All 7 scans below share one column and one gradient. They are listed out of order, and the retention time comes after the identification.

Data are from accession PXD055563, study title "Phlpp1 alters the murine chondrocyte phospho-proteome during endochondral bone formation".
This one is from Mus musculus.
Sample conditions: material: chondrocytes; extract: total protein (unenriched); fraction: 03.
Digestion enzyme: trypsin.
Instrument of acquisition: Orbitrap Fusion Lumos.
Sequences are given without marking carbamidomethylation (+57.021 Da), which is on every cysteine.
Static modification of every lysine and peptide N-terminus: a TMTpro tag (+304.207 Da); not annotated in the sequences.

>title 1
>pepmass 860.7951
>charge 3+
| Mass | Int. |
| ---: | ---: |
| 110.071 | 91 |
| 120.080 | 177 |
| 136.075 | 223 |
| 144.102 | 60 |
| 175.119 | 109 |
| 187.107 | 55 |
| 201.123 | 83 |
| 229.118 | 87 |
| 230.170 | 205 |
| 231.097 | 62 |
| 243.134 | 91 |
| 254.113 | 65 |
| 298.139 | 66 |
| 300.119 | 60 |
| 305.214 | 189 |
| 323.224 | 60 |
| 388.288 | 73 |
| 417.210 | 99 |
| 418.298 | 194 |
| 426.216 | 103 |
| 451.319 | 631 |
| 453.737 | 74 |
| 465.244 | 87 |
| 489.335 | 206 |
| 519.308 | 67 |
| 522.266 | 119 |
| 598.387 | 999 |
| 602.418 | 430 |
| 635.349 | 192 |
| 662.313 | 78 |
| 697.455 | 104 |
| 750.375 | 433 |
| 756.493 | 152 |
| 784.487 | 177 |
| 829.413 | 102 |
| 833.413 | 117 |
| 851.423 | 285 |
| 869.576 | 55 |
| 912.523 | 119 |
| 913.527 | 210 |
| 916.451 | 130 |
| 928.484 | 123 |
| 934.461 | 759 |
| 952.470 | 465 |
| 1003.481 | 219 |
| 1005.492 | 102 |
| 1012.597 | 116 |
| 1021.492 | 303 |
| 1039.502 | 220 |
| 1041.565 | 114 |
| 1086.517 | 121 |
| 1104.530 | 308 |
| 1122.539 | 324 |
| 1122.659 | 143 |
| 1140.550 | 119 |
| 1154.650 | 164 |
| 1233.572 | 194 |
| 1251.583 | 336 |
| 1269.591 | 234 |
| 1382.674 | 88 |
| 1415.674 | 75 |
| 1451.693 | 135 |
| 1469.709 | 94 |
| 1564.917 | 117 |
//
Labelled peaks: 451.32: y1 +K, 598.39: y2 +F, 697.46: y3 +V, 784.49: y4 +S, 913.53: y5 +E, 1012.60: y6 +V, 465.24: b1 +C, 522.27: b2 +G, 635.35: b3 +L, 750.38: b4 +D, 851.42: b5 +T, 952.47: b6 +T, 1039.50: b7 +S, 1140.55: b8 +T, 1269.59: b9 +E, 1382.67: b10 +L, 1469.71: b11 +S, 833.41: b5-H2O, 934.46: b6-H2O, 1021.49: b7-H2O, 1122.54: b8-H2O, 1251.58: b9-H2O, 1451.69: b11-H2O, 187.11: internal-SV, 201.12: internal-LS, 229.12: internal-LD, 231.10: internal-TE, 243.13: internal-EL, 120.08: immonium F, 305.21: intact tag
Peptide: CGLDTTSTELSVVESVFK - almost certain, 99%
Elution time: 120.5 minutes

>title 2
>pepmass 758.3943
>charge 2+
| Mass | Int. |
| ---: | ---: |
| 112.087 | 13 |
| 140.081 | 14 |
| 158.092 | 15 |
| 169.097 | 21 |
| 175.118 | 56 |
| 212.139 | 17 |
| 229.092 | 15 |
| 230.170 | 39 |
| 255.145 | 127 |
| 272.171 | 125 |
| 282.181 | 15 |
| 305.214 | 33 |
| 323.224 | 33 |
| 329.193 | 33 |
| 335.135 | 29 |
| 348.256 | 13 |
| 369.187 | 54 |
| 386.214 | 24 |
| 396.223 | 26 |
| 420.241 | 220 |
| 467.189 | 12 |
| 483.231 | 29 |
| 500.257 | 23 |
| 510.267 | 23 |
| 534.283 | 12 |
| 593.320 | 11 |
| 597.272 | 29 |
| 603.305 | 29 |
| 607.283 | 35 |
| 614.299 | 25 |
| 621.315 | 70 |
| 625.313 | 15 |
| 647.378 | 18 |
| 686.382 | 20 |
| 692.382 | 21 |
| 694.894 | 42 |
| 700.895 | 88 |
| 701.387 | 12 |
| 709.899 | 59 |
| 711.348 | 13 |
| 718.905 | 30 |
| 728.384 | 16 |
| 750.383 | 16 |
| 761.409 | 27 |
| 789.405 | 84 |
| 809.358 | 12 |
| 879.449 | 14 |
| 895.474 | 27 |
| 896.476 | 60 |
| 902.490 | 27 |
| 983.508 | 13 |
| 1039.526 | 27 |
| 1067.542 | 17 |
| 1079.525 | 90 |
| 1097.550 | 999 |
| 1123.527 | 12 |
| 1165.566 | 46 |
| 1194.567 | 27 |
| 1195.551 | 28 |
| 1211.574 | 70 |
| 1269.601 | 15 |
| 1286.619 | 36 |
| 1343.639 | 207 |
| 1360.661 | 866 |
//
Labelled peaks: 175.12: y1 +R, 272.17: y2 +P, 386.21: y3 +N, 500.26: y4 +N, 614.30: y5 +N, 895.47: y8 +PAL, 1039.53: y10 +GS, 420.24: b1 +N(+0.98), 534.28: b3 +GG, 621.32: b4 +S, 789.41: b6 +PA, 902.49: b7 +L, 158.09: y1-NH3, 255.15: y2-NH3, 369.19: y3-NH3, 483.23: y4-NH3, 597.27: y5-NH3, 1079.53: y11-NH3, 603.31: b4-H2O, 593.32: a4, 761.41: a6, 282.18: internal-PAL, 396.22: internal-PALN, 510.27: internal-PALNN, 112.09: immonium R-NH3, 305.21: intact tag
Peptide: N(+0.98)GGSPALNNNPR - almost certain, 99%
Elution time: 36.1 minutes

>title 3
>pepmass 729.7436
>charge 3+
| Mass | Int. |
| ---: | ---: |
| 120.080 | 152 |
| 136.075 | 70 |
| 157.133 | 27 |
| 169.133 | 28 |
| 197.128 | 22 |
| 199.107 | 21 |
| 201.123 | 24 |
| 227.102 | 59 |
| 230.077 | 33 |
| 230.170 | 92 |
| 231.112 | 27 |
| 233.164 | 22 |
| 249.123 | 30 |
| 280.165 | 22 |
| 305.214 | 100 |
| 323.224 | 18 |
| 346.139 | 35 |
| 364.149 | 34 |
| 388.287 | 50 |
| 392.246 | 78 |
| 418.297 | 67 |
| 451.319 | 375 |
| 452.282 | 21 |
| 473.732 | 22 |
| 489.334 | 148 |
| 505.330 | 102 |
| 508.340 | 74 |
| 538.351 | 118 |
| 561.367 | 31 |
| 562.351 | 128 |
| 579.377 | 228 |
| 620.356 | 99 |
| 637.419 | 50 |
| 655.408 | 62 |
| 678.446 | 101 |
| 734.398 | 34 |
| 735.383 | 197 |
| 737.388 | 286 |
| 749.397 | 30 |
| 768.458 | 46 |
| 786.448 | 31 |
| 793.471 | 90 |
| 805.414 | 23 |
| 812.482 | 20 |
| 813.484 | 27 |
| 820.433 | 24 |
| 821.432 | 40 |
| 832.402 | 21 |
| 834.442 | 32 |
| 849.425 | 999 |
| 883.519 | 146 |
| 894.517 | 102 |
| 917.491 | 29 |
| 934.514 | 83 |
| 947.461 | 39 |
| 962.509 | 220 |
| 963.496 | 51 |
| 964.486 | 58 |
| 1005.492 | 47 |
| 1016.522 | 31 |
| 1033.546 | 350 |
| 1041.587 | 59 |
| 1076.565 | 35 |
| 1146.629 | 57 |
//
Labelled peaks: 451.32: y1 +K, 579.38: y2 +Q, 678.45: y3 +V, 793.47: y4 +D, 894.52: y5 +T, 1041.59: y6 +F, 392.25: b1 +S, 505.33: b2 +I, 620.36: b3 +N(+0.98), 735.38: b4 +D, 849.43: b5 +N, 962.51: b6 +I, 1033.55: b7 +A, 1146.63: b8 +I, 561.37: y2-H2O, 562.35: y2-NH3, 832.40: b5-NH3, 1016.52: b7-NH3, 821.43: a5, 934.51: a6, 230.08: internal-DN, 231.11: internal-FT-H2O, 249.12: internal-FT, 346.14: internal-FTD-H2O, 364.15: internal-FTD, 120.08: immonium F, 305.21: intact tag
Peptide: SIN(+0.98)DNIAIFTDVQK - almost certain, 98%
Elution time: 104.8 minutes

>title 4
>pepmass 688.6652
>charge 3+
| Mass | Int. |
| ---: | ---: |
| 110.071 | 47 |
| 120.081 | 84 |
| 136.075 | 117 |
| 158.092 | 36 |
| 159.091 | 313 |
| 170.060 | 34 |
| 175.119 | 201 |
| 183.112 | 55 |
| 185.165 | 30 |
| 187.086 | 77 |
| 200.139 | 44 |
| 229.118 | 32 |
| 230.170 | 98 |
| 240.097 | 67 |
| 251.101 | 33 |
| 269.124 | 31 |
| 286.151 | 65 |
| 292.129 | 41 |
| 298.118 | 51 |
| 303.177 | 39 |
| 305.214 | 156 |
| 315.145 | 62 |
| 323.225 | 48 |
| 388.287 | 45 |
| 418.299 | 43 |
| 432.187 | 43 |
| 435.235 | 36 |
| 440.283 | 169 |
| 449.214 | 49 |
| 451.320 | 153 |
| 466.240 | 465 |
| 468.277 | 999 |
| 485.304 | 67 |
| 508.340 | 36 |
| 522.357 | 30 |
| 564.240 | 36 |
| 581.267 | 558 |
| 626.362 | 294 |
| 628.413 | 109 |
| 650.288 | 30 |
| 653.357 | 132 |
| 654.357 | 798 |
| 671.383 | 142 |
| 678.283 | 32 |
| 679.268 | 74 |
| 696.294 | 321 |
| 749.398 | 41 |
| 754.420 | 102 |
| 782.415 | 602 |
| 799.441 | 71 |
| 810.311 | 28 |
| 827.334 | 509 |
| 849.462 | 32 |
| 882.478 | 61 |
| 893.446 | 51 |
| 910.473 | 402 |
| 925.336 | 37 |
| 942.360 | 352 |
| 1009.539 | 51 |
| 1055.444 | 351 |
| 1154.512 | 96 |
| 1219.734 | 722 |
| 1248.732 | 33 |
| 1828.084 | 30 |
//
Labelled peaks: 175.12: y1 +R, 303.18: y2 +Q, 466.24: y3 +Y, 581.27: y4 +D, 696.29: y5 +N(+0.98), 827.33: y6 +M, 942.36: y7 +D, 1055.44: y8 +I, 1154.51: y9 +V, 468.28: b1 +Y, 654.36: b2 +W, 782.42: b3 +Q, 910.47: b4 +Q, 1009.54: b5 +V, 158.09: y1-NH3, 286.15: y2-NH3, 449.21: y3-NH3, 564.24: y4-NH3, 678.28: y5-H2O, 679.27: y5-NH3, 810.31: y6-NH3, 925.34: y7-NH3, 893.45: b4-NH3, 440.28: a1, 626.36: a2, 754.42: a3, 882.48: a4, 229.12: internal-ID, 292.13: internal-YQ, 315.15: internal-WQ, 136.08: immonium Y, 159.09: immonium W, 305.21: intact tag
Peptide: YWQQVIDMN(+0.98)DYQR - almost certain, 99%
Elution time: 97.5 minutes

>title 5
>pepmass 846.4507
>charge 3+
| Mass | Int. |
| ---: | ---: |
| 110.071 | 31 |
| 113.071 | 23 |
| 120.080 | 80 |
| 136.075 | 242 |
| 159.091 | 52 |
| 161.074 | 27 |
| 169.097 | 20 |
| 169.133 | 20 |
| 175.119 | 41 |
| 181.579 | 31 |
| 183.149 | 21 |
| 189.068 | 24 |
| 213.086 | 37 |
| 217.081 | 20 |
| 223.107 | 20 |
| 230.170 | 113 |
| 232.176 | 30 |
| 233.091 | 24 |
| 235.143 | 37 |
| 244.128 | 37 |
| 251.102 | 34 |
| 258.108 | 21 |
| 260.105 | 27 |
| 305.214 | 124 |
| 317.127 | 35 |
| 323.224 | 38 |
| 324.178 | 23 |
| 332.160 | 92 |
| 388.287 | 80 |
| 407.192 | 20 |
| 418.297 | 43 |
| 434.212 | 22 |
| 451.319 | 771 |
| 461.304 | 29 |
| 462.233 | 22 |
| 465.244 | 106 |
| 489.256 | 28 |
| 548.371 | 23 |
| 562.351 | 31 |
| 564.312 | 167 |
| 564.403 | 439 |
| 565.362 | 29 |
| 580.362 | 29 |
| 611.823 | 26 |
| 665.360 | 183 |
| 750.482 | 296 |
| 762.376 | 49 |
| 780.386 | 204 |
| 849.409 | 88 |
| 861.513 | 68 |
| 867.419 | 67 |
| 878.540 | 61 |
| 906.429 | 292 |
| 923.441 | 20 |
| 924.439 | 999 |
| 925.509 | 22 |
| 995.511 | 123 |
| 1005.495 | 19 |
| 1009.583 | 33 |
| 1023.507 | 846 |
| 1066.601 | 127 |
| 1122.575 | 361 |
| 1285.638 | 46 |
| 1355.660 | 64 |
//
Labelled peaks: 451.32: y1 +K, 564.40: y2 +L, 750.48: y3 +W, 878.54: y4 +Q, 1009.58: y5 +M, 1066.60: y6 +G, 465.24: b1 +C, 564.31: b2 +V, 665.36: b3 +T, 780.39: b4 +D, 867.42: b5 +S, 924.44: b6 +G, 1023.51: b7 +V, 1122.58: b8 +V, 1285.64: b9 +Y, 861.51: y4-NH3, 762.38: b4-H2O, 849.41: b5-H2O, 906.43: b6-H2O, 1005.50: b7-H2O, 995.51: a7, 161.07: internal-GM-CO, 189.07: internal-GM, 217.08: internal-TD, 223.11: internal-YS-CO, 233.09: internal-YS-H2O, 244.13: internal-SGV, 251.10: internal-YS, 260.11: internal-MQ, 317.13: internal-GMQ, 407.19: internal-YSVG, 136.08: immonium Y, 159.09: immonium W, 305.21: intact tag
Peptide: CVTDSGVVYSVGMQWLK - almost certain, 99%
Elution time: 112.8 minutes

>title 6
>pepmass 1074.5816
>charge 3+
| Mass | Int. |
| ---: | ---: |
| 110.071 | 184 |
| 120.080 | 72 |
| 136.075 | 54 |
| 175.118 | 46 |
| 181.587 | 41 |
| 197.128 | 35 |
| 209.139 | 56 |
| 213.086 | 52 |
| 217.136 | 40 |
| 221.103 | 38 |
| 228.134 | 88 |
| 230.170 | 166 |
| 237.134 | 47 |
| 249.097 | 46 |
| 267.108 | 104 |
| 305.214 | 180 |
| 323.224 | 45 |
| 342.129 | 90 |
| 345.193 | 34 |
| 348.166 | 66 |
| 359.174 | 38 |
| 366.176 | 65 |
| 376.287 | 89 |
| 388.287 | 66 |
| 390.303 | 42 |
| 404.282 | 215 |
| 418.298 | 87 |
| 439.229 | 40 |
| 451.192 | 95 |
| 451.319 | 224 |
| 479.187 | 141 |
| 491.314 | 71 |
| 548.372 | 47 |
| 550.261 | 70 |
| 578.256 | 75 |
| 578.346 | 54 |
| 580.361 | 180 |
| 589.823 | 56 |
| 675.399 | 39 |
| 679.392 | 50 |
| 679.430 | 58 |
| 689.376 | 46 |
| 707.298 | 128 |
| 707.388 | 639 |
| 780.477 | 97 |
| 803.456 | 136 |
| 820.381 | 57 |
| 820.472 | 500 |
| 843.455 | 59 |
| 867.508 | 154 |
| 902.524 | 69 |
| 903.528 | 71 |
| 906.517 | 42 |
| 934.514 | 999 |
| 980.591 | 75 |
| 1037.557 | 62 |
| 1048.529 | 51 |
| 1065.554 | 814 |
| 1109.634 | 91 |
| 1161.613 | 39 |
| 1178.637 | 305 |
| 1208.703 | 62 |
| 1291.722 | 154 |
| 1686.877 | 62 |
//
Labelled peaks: 451.32: y1 +K, 580.36: y2 +E, 679.43: y3 +V, 780.48: y4 +T, 867.51: y5 +S, 980.59: y6 +L, 1109.63: y7 +E, 1208.70: y8 +V, 1686.88: y12, 404.28: b1 +V, 491.31: b2 +S, 578.35: b3 +S, 707.39: b4 +E, 820.47: b5 +L, 934.51: b6 +N, 1065.55: b7 +M, 1178.64: b8 +I, 1291.72: b9 +I, 689.38: b4-H2O, 1048.53: b7-NH3, 1161.61: b8-NH3, 376.29: a1, 679.39: a4, 906.52: a6, 1037.56: a7, 209.14: internal-HV-CO, 213.09: internal-PD, 228.13: internal-LN, 237.13: internal-HV, 249.10: internal-EH-H2O, 267.11: internal-EH, 342.13: internal-PDE, 348.17: internal-EHV-H2O, 359.17: internal-LNM, 366.18: internal-EHV, 479.19: internal-PDEH, 578.26: internal-PDEHV, 707.30: internal-PDEHVE, 110.07: immonium H, 305.21: intact tag
Peptide: VSSELNMIIMLPDEHVELSTVEK - almost certain, 99%
Elution time: 117.7 minutes

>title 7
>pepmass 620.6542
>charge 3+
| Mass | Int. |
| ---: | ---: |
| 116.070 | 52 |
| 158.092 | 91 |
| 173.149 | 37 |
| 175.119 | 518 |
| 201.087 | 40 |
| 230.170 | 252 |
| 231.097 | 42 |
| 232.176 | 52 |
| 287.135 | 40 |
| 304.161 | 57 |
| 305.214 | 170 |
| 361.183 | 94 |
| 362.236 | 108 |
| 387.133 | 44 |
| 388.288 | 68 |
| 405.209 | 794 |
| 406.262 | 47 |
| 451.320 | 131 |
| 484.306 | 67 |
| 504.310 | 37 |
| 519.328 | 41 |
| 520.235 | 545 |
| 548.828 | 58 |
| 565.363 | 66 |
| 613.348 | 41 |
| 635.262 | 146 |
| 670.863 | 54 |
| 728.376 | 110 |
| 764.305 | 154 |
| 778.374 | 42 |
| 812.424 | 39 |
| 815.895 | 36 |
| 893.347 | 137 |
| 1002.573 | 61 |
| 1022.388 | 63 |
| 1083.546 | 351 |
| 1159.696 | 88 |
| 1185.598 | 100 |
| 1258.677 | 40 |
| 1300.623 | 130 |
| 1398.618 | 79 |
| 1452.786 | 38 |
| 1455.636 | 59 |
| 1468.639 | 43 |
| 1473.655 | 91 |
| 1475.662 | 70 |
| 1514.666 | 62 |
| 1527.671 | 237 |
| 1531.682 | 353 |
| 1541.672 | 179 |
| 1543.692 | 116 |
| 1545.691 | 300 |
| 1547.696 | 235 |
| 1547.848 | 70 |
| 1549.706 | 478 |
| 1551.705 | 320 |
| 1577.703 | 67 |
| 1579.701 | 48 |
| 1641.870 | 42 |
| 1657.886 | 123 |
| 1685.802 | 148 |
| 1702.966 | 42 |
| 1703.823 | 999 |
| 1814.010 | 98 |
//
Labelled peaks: 175.12: y1 +R, 304.16: y2 +E, 405.21: y3 +T, 520.24: y4 +D, 635.26: y5 +D, 764.31: y6 +E, 893.35: y7 +E, 1022.39: y8 +E, 406.26: b1 +T, 484.31: b3^2 +KE, 548.83: b4^2 +E, 613.35: b5^2 +E, 670.86: b6^2 +D, 728.38: b7^2 +D, 158.09: y1-NH3, 287.14: y2-NH3, 305.21: intact tag
Peptide: TKEEEDDTER - almost certain, 99%
Elution time: 29.5 minutes